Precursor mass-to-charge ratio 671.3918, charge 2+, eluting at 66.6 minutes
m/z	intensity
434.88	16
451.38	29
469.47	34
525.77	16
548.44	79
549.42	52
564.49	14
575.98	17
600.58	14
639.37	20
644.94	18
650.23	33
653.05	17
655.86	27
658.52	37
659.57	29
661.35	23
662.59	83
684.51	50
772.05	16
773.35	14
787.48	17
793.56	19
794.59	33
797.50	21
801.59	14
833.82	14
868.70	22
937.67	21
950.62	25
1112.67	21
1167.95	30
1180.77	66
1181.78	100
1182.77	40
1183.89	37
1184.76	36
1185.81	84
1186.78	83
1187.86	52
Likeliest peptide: [TMTpro]-SYEIASLVR
Confidence: 0.99
Could also be: none close
Chemical formula: C54[13C]7H101N13[15N]2O18 | Theoretical neutral mass: 1340.7625 Da | Precursor mass error: +4.9 ppm | Intensity explained: 20% | Source protein: Sphingomyelin phosphodiesterase 4 (SMPD4, Q9NXE4) | Taxon: Homo sapiens | Precursor neutral mass: 1340.769 Da | Order not shown by the fragments: S6-R9
Assignments:
* 658.52 = y6
* 662.59 = p-H2O++
* 684.51 = b3
* 787.48 = y7
* 797.50 = b4
* 868.70 = b5
* 937.67 = b6-H2O
* 950.62 = y8

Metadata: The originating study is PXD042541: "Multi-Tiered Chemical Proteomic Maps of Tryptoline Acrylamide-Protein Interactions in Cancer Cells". The sample originates from Homo sapiens. Sample conditions: strain: Ramos; material: cells. Peptides were produced with trypsin as the protease. These are CID spectra. Fragment masses are of low resolution, good to about 0.5 m/z.